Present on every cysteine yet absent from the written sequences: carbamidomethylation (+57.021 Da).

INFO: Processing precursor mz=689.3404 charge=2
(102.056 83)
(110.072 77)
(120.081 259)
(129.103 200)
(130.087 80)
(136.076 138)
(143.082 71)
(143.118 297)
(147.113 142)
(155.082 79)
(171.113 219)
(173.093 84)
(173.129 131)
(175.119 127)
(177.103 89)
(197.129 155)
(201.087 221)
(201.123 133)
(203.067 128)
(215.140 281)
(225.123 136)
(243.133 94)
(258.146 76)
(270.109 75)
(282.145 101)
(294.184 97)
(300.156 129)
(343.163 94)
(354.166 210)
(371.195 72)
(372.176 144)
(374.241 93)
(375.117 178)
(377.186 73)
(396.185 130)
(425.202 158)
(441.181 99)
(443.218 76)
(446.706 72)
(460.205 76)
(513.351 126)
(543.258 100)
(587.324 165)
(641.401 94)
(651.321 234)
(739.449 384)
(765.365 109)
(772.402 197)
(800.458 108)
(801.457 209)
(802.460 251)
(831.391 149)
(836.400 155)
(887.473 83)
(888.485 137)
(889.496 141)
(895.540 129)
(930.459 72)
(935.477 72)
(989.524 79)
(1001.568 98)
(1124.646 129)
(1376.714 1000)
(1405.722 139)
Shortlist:
- ELEAVANPIM(ox)M(ox)K	confident, 99%
Mods: oxidation on M10 and oxidation on M11; Molecular formula: C58H100N14O20S2; Calculated mass: 1376.6680 Da; Species: Sordaria macrospora; Observed mass: 1376.666 Da
Fragment ions:
  102.056 a1
  129.103 y1-H2O
  130.087 y1-NH3
  147.113 y1
  215.140 a2
  225.123 b2-H2O
  243.133 b2
  282.145 int(EAV-H2O)
  300.156 int(EAV)
  354.166 b3-H2O
  371.195 int(EAVA)
  372.176 b3
  377.186 y3-CH4SO
  425.202 b4-H2O
  441.181 y3
  443.218 b4
  587.324 y5-CH4SO
  651.321 y5
  765.365 y6
  772.402 y7-CH4SO
  836.400 y7
  935.477 y8

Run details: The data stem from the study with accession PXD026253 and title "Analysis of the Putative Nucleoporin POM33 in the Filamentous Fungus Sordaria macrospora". The sample derives from Sordaria macrospora. Mycelium grown 3 d in liquid BMM; anti-TagRFP-T immunoprecipitation on Protein G Dynabeads; SDS-PAGE, lanes cut into 4 pieces, tryptic in-gel digestion, C18 StageTips; nanoLC C18 94 min gradient, Q Exactive HF, top10 HCD DDA; MaxQuant LFQ. Recorded for this sample: material: mycelium; medium: biomalt maize medium (BMM), liquid; time: 3 days growth; extract: anti-TagRFP-T pulldown, in-gel tryptic digest. Digestion protease: trypsin. The measurements were made on Q Exactive HF. Charge deconvolution was applied to those fragments whose charge was readable.